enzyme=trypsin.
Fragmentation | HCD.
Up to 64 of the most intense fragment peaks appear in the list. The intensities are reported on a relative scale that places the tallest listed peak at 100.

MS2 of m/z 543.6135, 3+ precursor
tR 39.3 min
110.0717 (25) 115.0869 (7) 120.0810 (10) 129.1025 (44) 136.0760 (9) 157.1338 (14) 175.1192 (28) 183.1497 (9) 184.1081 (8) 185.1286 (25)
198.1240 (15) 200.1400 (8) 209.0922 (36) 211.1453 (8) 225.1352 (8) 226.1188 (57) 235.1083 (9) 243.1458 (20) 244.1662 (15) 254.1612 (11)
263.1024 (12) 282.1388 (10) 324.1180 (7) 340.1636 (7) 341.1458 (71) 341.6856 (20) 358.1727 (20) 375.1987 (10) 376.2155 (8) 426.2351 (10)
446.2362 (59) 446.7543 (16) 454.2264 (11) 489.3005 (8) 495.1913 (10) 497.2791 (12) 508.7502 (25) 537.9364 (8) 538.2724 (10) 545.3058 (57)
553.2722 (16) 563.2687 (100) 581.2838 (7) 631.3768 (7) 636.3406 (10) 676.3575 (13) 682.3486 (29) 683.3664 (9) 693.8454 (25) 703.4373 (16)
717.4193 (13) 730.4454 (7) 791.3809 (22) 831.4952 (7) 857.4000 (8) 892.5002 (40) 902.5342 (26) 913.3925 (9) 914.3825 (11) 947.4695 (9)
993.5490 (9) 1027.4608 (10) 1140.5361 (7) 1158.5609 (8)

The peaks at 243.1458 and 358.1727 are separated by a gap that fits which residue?
The gap amounts to 115.0269; the matching residue is aspartate (D) at residue mass 115.0269.

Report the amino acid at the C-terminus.
Arginine, written R.

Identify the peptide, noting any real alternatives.
NKDFMTPLHVAAER
ID confidence: 99%
Competing matches: n/a

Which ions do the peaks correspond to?
175.1192 → y1
375.1987 → y3
446.2362 → y4
545.3058 → y5
341.6856 → y6(2+)
892.5002 → y8
446.7543 → y8(2+)
993.5490 → y9
497.2791 → y9(2+)
693.8454 → y12(2+)
243.1458 → b2
358.1727 → b3
947.4695 → b8
225.1352 → b2-H2O
226.1188 → b2-NH3
340.1636 → b3-H2O
341.1458 → b3-NH3
537.9364 → precursor-NH3(3+)
183.1497 → internal-PL-CO
211.1453 → internal-PL
235.1083 → internal-DF-CO
263.1024 → internal-DF
495.1913 → internal-DFMT
110.0717 → H immonium
120.0810 → F immonium
538.2724 → precursor-NH3(3+) isotope

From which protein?
Poly [ADP-ribose] polymerase tankyrase-1 (TNKS, O95271), residues 555 to 568.

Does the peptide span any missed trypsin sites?
Count: 1. Location: after K2.